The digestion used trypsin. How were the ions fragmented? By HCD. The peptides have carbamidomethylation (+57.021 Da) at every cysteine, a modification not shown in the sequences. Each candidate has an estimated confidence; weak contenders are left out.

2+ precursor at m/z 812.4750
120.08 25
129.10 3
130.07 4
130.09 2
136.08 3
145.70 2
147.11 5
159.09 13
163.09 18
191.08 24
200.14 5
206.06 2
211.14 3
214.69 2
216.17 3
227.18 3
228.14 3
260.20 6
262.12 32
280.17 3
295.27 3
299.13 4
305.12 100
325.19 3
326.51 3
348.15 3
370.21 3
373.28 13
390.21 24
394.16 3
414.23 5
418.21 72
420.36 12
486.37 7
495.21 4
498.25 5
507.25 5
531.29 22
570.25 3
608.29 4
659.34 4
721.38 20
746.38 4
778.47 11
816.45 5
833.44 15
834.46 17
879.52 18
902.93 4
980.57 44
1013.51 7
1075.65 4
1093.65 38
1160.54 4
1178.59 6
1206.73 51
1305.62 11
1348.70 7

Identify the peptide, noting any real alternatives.
[Carbamyl]-FNILLTTYEILLK 0.99

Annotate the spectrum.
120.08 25 immonium F
129.10 3 y1-H2O
130.07 4 none
130.09 2 y1-NH3
136.08 3 immonium Y
145.70 2 none
147.11 5 y1
159.09 13 none
163.09 18 a1
191.08 24 b1
200.14 5 internal-NI-CO
206.06 2 none
211.14 3 none
214.69 2 none
216.17 3 none
227.18 3 internal-IL
228.14 3 internal-NI
260.20 6 y2
262.12 32 none
280.17 3 none
295.27 3 none
299.13 4 none
305.12 100 b2
325.19 3 none
326.51 3 none
348.15 3 none
370.21 3 none
373.28 13 y3
390.21 24 a3
394.16 3 internal-TYE
414.23 5 none
418.21 72 b3
420.36 12 none
486.37 7 y4
495.21 4 internal-TTYE
498.25 5 none
507.25 5 internal-TYEI
531.29 22 b4
570.25 3 none
608.29 4 none
659.34 4 none
721.38 20 none
746.38 4 none
778.47 11 y6
816.45 5 none
833.44 15 none
834.46 17 none
879.52 18 y7
902.93 4 none
980.57 44 y8
1013.51 7 none
1075.65 4 y9-H2O
1093.65 38 y9
1160.54 4 none
1178.59 6 none
1206.73 51 y10
1305.62 11 none
1348.70 7 none

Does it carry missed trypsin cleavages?
Missed sites: 0.

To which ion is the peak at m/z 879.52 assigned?
What appears at m/z 879.52 is y7, namely the last 7 residues (TYEILLK), charge 1+.

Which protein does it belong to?
Chromodomain-helicase-DNA-binding protein 1 (CHD1, O14646), residues 586 to 598.

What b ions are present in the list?
b1, b2, b3 and b4.